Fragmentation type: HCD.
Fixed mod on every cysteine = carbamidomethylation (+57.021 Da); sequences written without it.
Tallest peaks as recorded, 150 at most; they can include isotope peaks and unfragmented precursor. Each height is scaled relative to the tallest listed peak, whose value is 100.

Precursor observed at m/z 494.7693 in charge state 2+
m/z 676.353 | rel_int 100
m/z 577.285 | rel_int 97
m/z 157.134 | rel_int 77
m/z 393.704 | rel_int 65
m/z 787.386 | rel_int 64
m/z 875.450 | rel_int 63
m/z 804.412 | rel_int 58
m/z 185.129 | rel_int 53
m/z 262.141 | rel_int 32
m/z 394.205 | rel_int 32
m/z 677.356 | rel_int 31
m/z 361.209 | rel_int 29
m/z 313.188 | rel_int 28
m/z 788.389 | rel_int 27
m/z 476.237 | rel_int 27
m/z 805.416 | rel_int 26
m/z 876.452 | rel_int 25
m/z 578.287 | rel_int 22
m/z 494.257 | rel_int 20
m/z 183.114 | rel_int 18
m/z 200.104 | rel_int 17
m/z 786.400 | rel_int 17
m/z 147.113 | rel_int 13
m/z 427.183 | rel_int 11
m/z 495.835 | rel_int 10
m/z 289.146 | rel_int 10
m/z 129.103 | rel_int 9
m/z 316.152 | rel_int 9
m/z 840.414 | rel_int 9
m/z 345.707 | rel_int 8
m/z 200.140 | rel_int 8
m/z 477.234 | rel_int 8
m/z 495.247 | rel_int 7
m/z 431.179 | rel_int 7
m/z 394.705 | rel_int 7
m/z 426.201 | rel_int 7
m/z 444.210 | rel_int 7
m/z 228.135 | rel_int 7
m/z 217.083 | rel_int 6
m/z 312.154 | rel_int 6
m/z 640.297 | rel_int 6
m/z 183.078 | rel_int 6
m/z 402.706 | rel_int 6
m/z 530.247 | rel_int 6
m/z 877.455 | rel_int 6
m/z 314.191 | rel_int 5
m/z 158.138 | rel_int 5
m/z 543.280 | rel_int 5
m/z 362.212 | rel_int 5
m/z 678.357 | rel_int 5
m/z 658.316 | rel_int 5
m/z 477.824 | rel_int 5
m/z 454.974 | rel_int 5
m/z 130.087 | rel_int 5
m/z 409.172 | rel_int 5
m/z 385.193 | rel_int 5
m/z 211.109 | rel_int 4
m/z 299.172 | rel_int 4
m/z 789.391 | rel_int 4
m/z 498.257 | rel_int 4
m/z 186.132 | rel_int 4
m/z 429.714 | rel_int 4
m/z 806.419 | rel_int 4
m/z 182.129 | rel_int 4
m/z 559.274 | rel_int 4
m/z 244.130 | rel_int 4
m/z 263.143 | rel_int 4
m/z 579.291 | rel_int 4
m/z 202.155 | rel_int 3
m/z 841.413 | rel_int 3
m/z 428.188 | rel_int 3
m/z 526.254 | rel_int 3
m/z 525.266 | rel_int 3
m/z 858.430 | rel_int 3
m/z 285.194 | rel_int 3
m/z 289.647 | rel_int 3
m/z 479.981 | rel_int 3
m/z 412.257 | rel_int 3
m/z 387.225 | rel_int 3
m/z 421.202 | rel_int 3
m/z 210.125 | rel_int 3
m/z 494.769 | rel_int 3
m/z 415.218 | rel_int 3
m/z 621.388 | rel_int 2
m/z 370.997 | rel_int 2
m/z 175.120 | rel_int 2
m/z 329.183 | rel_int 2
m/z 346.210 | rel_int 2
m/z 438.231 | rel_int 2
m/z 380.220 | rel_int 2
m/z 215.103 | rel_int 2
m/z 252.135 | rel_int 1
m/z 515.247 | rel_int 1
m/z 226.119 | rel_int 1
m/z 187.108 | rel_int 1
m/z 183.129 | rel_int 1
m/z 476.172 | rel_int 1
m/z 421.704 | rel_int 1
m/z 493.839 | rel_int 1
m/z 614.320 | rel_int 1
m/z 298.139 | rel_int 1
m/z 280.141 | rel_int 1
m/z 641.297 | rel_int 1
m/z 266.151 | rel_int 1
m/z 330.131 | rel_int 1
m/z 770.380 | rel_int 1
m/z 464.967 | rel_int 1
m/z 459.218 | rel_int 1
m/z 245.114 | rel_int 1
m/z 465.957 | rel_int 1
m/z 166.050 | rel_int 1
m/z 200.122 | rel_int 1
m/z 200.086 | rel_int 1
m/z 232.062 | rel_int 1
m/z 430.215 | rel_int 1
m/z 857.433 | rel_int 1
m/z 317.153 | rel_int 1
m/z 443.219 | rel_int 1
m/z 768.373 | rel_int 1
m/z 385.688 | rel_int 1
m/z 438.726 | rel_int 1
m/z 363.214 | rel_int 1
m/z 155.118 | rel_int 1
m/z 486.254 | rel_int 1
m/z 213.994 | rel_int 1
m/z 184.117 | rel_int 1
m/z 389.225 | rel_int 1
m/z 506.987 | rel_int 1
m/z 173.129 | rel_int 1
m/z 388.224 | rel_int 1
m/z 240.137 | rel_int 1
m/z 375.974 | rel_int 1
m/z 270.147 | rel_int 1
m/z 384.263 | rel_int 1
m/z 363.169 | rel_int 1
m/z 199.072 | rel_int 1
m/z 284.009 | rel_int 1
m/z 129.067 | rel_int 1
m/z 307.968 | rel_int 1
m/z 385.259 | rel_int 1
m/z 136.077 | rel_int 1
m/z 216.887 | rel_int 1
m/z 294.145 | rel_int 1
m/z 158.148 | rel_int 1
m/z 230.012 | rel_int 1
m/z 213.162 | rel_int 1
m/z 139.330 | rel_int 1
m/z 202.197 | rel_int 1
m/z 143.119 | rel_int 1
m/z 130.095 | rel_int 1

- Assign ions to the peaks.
  y_6 676.353
y_5 577.285
a_2 157.134
y_7-H2O++ 393.704
y_7-NH3 787.386
y_8 875.450
y_7 804.412
b_2 185.129
y_2 262.141
y_7-H2O++ M+1 394.205
y_6 M+1 677.356
y_3 361.209
b_3 313.188
y_7-NH3 M+1 788.389
y_4 476.237
y_7 M+1 805.416
y_8 M+1 876.452
y_5 M+1 578.287
internal AQ 200.104
y_7-H2O 786.400
y_1 147.113
y_5++ 289.146
y_1-H2O 129.103
internal VTD 316.152
internal QV-CO 200.140
internal TDVD 431.179
y_7-H2O++ M+2 394.705
internal QVTD 444.210
internal QV 228.135
internal TD 217.083
y_7++ 402.706
y_8 M+2 877.455
b_3 M+1 314.191
a_2 M+1 158.138
y_3 M+1 362.212
y_6 M+2 678.357
y_1-NH3 130.087
internal AQV 299.172
y_7-NH3 M+2 789.391
b_2 M+1 186.132
y_8-NH3++ 429.714
y_7 M+2 806.419
y_5-H2O 559.274
y_2-H2O 244.130
y_2 M+1 263.143
y_5 M+2 579.291
y_8-NH3 858.430
a_3 285.194
y_5++ M+1 289.647
b_4 412.257
precursor++ 494.769
internal VTDV 415.218
internal QVT 329.183
y_8++ 438.231
internal DV 215.103
internal DV-CO 187.108
internal VTD-H2O 298.139
y_5-H2O++ 280.141
internal DVD 330.131
y_2-NH3 245.114
y_8-NH3++ M+1 430.215
y_8-H2O 857.433
internal VTD M+1 317.153
y_3 M+2 363.214
precursor-NH3++ 486.254
a_4 384.263
internal TD-H2O 199.072

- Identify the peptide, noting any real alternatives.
  LAQVTDVDK
Confidence in the match: near certain, 99%